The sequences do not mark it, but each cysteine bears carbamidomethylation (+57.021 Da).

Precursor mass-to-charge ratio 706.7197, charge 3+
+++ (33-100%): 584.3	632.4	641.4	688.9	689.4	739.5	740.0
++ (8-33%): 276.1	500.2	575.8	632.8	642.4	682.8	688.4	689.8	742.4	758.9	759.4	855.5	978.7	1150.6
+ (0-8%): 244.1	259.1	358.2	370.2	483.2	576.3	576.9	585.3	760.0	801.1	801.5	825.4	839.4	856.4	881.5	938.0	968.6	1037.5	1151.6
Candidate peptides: {"ADNQAPDLVIILITGPENPK": "firm, 99%"}
Theoretical neutral mass: 2117.1368 Da; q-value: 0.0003
Peak labels:
244.1	y_2
358.2	y_3
483.2	b_5-NH3
500.2	b_5
575.8	b_11 2+
584.3	y_5
585.3	y_5 13C
632.4	b_12 2+
641.4	y_6
642.4	y_6 13C
688.9	b_13 2+
739.5	b_14 2+
742.4	y_7
758.9	b_15-H2O 2+
801.1	y_15-H2O 2+
825.4	b_8
855.5	y_8
856.4	y_8 13C
938.0	b_18 2+
968.6	y_9
1037.5	b_10
1150.6	b_11
1151.6	b_11 13C

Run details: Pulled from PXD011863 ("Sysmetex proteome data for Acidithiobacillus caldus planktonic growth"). Sample source (organism): Acidithiobacillus caldus. Conditions of this sample: material: planktonic cells. Digestion protease: trypsin. The measurements were made on LTQ Orbitrap Elite. Fragments were measured at unit resolution, so match them within 0.5 m/z.